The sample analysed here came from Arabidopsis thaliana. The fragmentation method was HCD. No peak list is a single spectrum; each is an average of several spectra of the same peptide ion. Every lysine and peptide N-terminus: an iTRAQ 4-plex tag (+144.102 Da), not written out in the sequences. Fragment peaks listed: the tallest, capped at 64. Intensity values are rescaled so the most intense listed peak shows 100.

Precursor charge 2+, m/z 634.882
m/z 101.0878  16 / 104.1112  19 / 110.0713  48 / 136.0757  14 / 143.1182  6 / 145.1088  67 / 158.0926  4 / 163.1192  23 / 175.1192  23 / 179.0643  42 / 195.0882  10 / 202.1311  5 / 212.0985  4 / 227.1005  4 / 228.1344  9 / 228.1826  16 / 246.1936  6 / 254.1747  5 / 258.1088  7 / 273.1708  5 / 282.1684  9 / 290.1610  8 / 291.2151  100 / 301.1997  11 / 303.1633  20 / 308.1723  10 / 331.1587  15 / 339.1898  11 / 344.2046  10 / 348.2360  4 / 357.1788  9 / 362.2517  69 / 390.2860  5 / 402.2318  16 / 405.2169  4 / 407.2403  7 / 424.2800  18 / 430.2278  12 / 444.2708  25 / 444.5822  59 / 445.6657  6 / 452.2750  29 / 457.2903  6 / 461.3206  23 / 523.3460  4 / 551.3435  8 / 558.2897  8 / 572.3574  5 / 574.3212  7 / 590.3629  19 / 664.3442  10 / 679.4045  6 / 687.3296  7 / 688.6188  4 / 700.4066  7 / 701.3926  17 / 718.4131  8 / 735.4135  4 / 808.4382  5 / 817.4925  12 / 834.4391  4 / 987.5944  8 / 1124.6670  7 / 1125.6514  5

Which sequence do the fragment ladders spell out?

In neutral form, the 2+ precursor at m/z 634.882 has a mass of 1267.749 Da.

y ladder, starting at 19.018 for water plus a proton, read from the C-terminus:
y1 291.2151: +272.1973 = K(+144.10)
y2 362.2517: +71.0366 = A
y3 461.3206: +99.0689 = V
y4 590.3629: +129.0423 = E
y6 817.4925: +227.1296 = a mass that would fit A + R, or L/I + N, or Q + V
y8 987.5944: +170.1019 = a mass that would fit A + V, or G + L/I
What is left from the last y ion to MH+: 281.16 = H with the terminal +144.10

The b ladder begins at 1.007 (a proton) and is read from the N-terminus:
b1 282.1684: +281.1611 = H with the terminal +144.10
b2 339.1898: +57.0214 = G
b3 452.2750: +113.0852 = L/I
b4 551.3435: +99.0685 = V
b5 679.4045: +128.0610 = Q
b6 808.4382: +129.0337 = E
(MH+ - H2O) less the final b ion: 442.31 = residues left unassigned

Spectrum assigned to HGLVQEVAK (calc. 1267.749 Da). These steps cannot tell L from I.

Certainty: confident
Peak identities: y1 at 291.2151, y2 at 362.2517, y3 at 461.3206, y4 at 590.3629, y6 at 817.4925, y8 at 987.5944, b1 at 282.1684, b2 at 339.1898, b3 at 452.2750, b4 at 551.3435, b5 at 679.4045, b6 at 808.4382, y4-H2O at 572.3574, y5-H2O at 700.4066, y5-NH3 at 701.3926, a1 at 254.1747, a3 at 424.2800, a4 at 523.3460, int(VQ) at 228.1344, int(QE) at 258.1088, int(VQE) at 357.1788, imm. H at 110.0713, intact tag at 145.1088